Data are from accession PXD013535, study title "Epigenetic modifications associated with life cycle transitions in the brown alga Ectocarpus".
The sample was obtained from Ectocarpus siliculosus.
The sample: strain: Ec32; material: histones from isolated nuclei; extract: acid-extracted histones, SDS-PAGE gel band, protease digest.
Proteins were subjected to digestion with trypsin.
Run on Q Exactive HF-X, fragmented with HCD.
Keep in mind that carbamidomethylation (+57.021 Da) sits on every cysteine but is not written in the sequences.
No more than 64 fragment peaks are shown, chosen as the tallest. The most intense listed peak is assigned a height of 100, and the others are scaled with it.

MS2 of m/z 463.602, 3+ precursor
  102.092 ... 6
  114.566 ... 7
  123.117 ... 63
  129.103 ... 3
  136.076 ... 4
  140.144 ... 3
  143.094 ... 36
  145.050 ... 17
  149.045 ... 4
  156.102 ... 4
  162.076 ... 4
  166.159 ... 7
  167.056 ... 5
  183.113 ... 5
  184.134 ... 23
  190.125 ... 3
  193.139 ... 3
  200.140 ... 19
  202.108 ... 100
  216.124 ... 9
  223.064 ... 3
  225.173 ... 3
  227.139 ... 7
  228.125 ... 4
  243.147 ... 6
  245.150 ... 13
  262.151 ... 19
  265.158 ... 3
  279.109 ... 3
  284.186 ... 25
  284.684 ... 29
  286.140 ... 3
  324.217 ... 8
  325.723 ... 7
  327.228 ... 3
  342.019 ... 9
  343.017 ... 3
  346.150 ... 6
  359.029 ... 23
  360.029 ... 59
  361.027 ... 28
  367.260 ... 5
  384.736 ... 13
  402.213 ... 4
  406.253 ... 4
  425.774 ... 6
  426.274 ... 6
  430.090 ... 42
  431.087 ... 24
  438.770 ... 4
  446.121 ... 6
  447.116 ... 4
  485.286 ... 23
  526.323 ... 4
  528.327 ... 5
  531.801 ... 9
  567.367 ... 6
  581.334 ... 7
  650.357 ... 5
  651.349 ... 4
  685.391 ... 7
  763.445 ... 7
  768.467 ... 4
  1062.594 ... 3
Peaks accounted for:
y1-H2O	129.103
a2	200.140
y7^2+	438.770
y9^2+	531.801
y10^2+	581.334
y5	650.357
y6	763.445
y9	1062.594
ID: NLVGEIIARFEK (prob. 90%)
Monoisotopic mass: 1387.7823 Da
Cleavages seen: 5 of 11
Protein's organism: Ectocarpus siliculosus
Measured neutral mass: 1387.784 Da